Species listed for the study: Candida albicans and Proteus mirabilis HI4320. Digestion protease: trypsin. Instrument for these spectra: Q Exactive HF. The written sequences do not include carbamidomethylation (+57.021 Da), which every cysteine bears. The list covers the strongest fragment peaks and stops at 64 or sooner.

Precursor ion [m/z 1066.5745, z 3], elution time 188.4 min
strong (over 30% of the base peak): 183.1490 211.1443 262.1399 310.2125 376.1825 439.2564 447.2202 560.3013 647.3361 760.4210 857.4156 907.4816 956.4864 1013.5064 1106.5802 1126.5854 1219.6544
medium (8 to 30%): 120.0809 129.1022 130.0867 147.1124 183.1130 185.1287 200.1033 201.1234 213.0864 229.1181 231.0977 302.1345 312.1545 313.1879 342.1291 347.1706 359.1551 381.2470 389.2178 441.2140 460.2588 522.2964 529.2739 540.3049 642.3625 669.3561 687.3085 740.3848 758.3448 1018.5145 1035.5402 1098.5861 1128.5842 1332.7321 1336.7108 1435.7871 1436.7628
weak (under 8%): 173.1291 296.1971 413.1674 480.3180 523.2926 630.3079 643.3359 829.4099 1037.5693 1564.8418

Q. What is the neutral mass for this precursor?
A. 3196.702 Da [(m/z − 1.00728) × 3].

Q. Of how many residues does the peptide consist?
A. A total of 30 residues.

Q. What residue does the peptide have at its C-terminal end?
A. Lysine [K].

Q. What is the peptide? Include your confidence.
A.
- IEGSYHAVVGLPLVETEALIAQFLSLANDK [firm, 99%]

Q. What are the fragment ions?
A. 120.0809 [imm(F)]; 129.1022 [y1-18]; 130.0867 [y1-17]; 147.1124 [y1]; 173.1291 [internal-LS-28]; 183.1130 [internal-LS-18]; 183.1490 [internal-LP-28]; 185.1287 [internal-AL]; 200.1033 [internal-AQ]; 201.1234 [internal-LS]; 211.1443 [internal-LP]; 213.0864 [internal-ET-18]; 229.1181 [internal-VE]; 231.0977 [internal-ET]; 262.1399 [y2]; 302.1345 [internal-TEA]; 310.2125 [internal-PLV]; 313.1879 [internal-IAQ]; 347.1706 [internal-AQF]; 359.1551 [y3-17]; 376.1825 [y3]; 381.2470 [internal-GLPL]; 389.2178 [internal-QFL]; 439.2564 [internal-PLVE]; 447.2202 [y4]; 540.3049 [internal-PLVET]; 560.3013 [y5]; 630.3079 [y6-17]; 647.3361 [y6]; 687.3085 [b6]; 758.3448 [b7]; 760.4210 [y7]; 857.4156 [b8]; 907.4816 [y8]; 956.4864 [b9]; 1013.5064 [b10]; 1018.5145 [y9-17]; 1035.5402 [y9]; 1037.5693 [b20-18(2+)]; 1098.5861 [a11]; 1106.5802 [y10]; 1126.5854 [b11]; 1219.6544 [y11]; 1332.7321 [y12]; 1336.7108 [b13]; 1435.7871 [b14]; 1564.8418 [b15]

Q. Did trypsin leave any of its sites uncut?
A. Missed cleavages: none.

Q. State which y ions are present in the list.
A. y1, y2, y3, y4, y5, y6, y7, y8, y9, y10, y11 and y12.